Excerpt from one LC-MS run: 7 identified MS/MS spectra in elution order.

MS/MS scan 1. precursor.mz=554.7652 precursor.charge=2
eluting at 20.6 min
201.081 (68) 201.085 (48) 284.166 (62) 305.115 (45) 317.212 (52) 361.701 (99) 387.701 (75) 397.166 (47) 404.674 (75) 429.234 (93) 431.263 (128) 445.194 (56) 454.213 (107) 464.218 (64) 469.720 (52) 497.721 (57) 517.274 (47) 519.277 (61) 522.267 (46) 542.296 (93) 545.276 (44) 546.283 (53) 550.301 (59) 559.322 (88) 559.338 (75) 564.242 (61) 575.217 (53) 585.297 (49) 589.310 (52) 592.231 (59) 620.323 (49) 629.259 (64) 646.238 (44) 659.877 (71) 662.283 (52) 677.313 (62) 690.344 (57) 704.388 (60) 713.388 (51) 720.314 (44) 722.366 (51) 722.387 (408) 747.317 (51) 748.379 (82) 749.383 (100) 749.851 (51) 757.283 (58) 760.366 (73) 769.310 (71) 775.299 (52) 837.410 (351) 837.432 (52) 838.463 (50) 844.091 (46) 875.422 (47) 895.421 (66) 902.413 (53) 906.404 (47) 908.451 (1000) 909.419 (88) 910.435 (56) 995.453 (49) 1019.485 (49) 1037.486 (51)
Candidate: AEADYQNAVK, almost certain
Formula: C47H73N13O18
Source protein: BAR domain-containing protein (NEF87_003839, A0ABY6HYC5)
Interpreted peaks: y8 at 908.451 | y6 at 722.387 | y7 at 837.410 | y4 at 431.263 | y6²⁺ at 361.701 | y5-NH3 at 542.296 | y5 at 559.322 | b7-NH3 at 775.299 | y3 at 317.212 | y9 at 1037.486 | y9-H2O at 1019.485 | b2 at 201.085

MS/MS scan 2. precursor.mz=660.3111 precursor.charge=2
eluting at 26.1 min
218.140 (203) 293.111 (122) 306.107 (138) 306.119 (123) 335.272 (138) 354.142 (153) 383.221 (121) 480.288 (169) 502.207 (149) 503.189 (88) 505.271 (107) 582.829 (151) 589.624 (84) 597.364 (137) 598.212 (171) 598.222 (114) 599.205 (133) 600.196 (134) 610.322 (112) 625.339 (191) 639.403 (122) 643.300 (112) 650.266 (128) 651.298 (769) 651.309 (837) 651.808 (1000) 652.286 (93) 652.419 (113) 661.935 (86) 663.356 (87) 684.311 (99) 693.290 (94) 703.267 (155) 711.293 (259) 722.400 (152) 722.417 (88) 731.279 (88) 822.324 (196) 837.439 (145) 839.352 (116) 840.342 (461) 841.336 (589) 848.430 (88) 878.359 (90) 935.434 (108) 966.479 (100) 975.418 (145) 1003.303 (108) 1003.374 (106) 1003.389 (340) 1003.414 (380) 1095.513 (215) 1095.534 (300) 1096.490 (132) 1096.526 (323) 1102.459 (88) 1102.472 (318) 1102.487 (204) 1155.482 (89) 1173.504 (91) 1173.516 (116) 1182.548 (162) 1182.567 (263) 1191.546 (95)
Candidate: HSEEDLEYVAK, almost certain
Formula: C57H86N14O22
Source protein: Glutamate-1-semialdehyde 2,1-aminomutase (NEF87_002600, A0ABY6HS24)
Interpreted peaks: precursor-NH3²⁺ at 651.808 | precursor-H2O²⁺ at 651.309 | b7 at 840.342 | b8 at 1003.389 | b9 at 1102.472 | b6 at 711.293 | y9 at 1095.513 | b7-H2O at 822.324 | b5 at 598.212 | y4 at 480.288 | y10 at 1182.548 | b3 at 354.142 | y6 at 722.400 | b8²⁺ at 502.207 | y7 at 837.439 | internal-EY at 293.111 | internal-LEYV at 505.271 | y8 at 966.479 | b6-H2O at 693.290 | b10 at 1173.504 | b10-H2O at 1155.482

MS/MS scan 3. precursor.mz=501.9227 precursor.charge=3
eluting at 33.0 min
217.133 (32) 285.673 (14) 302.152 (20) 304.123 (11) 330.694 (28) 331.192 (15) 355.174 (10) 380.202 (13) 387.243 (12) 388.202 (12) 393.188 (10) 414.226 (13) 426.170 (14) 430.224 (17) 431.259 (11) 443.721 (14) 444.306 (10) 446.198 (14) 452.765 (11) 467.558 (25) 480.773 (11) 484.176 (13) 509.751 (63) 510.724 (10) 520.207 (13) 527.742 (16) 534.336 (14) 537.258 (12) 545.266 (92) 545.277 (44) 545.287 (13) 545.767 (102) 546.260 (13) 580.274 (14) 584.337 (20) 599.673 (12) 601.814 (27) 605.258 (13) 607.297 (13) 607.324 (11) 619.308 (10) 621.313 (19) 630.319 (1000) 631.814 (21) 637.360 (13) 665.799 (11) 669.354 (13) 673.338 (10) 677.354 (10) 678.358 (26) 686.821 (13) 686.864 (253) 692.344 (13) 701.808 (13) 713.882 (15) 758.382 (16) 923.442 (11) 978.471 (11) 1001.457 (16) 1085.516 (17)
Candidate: MLGIANEDESIRR, almost certain
Formula: C61H106N20O22S
Source protein: GTP-binding protein (NEF87_000693, A0ABY6HLM2)
Interpreted peaks: y11²⁺ at 630.319 | y12²⁺ at 686.864 | y9²⁺ 13C at 545.767 | y9²⁺ at 545.266 | y8²⁺ at 509.751 | a2 at 217.133 | y5²⁺ at 330.694 | y10²⁺ at 601.814 | y12-NH3²⁺ at 678.358 | b3 at 302.152 | y11-H2O²⁺ at 621.313 | y6-NH3 at 758.382 | y8-NH3 at 1001.457 | y7-H2O²⁺ at 443.721 | y6²⁺ at 388.202 | y3 at 444.306

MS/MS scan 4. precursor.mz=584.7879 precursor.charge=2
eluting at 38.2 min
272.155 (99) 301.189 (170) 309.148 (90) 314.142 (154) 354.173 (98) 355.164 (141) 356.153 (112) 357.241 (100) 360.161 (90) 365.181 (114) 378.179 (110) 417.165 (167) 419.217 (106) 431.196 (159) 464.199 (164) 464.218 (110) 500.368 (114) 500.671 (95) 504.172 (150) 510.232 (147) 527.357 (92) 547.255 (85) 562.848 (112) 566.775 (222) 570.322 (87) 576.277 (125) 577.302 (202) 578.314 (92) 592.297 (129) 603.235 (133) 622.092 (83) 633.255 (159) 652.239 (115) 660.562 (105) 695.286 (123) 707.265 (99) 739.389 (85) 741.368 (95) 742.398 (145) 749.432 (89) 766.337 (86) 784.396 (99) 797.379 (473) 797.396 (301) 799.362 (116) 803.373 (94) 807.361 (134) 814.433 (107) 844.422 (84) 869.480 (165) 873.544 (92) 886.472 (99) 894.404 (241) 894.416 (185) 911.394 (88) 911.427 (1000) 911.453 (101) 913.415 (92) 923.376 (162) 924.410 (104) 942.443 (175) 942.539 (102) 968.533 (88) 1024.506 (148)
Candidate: GSINGYIDMAK, almost certain
Formula: C50H81N13O17S
Source protein: PCI domain-containing protein (NEF87_003698, A0ABY6HV68)
Interpreted peaks: y8 at 911.427 | y7 at 797.379 | y8-NH3 at 894.404 | y5 at 577.302 | internal-IDMA at 431.196 | y9 at 1024.506 | b4-NH3 at 355.164 | precursor-NH3²⁺ at 576.277 | y4 at 464.218 | b4-H2O at 354.173 | b8-NH3 at 803.373 | internal-IDM at 360.161

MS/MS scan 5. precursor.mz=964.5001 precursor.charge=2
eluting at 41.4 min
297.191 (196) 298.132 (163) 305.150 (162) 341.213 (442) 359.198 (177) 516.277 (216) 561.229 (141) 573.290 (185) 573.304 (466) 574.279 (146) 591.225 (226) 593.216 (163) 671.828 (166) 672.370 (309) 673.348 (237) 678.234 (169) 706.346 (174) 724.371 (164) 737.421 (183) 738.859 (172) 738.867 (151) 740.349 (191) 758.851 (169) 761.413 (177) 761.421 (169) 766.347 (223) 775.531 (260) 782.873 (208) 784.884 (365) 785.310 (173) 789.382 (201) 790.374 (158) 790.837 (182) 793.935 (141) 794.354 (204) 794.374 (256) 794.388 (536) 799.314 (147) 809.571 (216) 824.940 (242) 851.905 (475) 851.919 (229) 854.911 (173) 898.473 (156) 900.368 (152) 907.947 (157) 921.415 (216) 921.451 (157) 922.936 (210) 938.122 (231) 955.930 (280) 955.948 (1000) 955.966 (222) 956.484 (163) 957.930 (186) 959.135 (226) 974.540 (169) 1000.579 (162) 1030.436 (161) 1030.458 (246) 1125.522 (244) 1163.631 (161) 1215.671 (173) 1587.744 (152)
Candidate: IINPDC[Carbamidomethyl]ESTIIVGPSGAGK, highly likely
Formula: C82H138N22O29S
Source protein: Rad50/SbcC-type AAA domain-containing protein (NEF87_000224, A0ABY6HMY2)
Interpreted peaks: y16²⁺ at 794.388 | y7 at 573.304 | b3 at 341.213 | y8 at 672.370 | b9 at 1030.458 | b10-H2O at 1125.522 | precursor-NH3²⁺ at 955.966 | y6 at 516.277 | y13 at 1215.671 | y18²⁺ at 907.947 | y16 at 1587.744

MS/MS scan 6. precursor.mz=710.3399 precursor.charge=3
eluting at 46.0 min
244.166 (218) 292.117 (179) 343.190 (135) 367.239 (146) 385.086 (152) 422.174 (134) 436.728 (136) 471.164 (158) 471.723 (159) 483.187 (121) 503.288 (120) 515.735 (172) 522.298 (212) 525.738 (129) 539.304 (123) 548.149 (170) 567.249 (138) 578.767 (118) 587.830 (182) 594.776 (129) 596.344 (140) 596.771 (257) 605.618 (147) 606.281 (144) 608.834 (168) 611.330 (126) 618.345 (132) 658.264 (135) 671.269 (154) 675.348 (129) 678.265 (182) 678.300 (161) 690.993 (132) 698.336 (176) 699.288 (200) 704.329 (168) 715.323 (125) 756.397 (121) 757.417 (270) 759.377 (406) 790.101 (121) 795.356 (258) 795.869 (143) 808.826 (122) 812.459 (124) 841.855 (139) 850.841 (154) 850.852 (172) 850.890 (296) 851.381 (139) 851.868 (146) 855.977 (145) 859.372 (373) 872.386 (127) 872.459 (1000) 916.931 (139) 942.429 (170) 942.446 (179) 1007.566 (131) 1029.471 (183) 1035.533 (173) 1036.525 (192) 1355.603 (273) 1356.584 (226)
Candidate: QGIIQYAYYSDSMHDIPK, highly likely
Formula: C96H141N23O30S
Source protein: Alkyl hydroperoxide reductase subunit C/ Thiol specific antioxidant domain-containing protein (NEF87_000911, A0ABY6HQ03)
Interpreted peaks: y14²⁺ at 859.372 | y11 at 1355.603 | y13²⁺ at 795.356 | y10²⁺ at 596.771 | y2 at 244.166 | b5-H2O at 522.298 | y9 at 1029.471 | y14-NH3²⁺ at 850.852 | y8 at 942.429 | precursor-H2O³⁺ at 704.329 | y11²⁺ at 678.300 | y8²⁺ at 471.723 | internal-DSMH at 471.164 | b7-H2O at 756.397

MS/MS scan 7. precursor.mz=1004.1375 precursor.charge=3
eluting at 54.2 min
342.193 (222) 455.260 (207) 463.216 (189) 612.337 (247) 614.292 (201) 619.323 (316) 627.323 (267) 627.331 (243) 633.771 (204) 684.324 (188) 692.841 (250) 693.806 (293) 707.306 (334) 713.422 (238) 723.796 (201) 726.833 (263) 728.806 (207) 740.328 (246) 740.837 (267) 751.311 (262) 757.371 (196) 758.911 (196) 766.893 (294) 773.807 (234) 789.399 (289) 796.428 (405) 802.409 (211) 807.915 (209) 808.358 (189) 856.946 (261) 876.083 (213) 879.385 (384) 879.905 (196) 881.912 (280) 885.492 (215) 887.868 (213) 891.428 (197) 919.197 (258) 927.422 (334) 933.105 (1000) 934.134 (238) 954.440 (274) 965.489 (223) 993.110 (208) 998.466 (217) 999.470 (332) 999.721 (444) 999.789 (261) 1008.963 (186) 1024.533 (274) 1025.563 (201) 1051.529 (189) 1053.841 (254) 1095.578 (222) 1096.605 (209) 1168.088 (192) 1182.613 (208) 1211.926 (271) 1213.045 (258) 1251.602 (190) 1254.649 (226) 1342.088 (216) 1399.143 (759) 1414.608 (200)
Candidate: NVPMGINNHQC[Carbamidomethyl]DVFMASADLDAVINHK, highly likely
Formula: C127H200N38O41S3
Source protein: Glutamate--tRNA ligase (NEF87_001985, A0ABY6HQA7)
Interpreted peaks: y25³⁺ at 933.105 | y25²⁺ at 1399.143 | y7 at 796.428 | b15²⁺ at 879.385 | y9 at 1024.533 | y13²⁺ at 692.841 | b13²⁺ at 740.328 | y12²⁺ at 627.331 | y10 at 1095.578 | precursor-NH3³⁺ at 998.466 | y24-NH3²⁺ at 1342.088 | y11 at 1182.613 | y8²⁺ at 455.260 | y14-H2O²⁺ at 757.371 | y13-NH3²⁺ at 684.324 | y18-NH3²⁺ at 1008.963

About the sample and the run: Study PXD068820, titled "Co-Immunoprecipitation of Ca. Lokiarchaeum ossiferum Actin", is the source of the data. Organism(s): Candidatus Lokiarchaeum ossiferum. Sample conditions: material: formaldehyde-crosslinked cell lysate; treatment: anti-Lokiactin antibody pull-down; extract: immunoprecipitation, on-bead digest. The protease here was trypsin. Data were collected on timsTOF HT.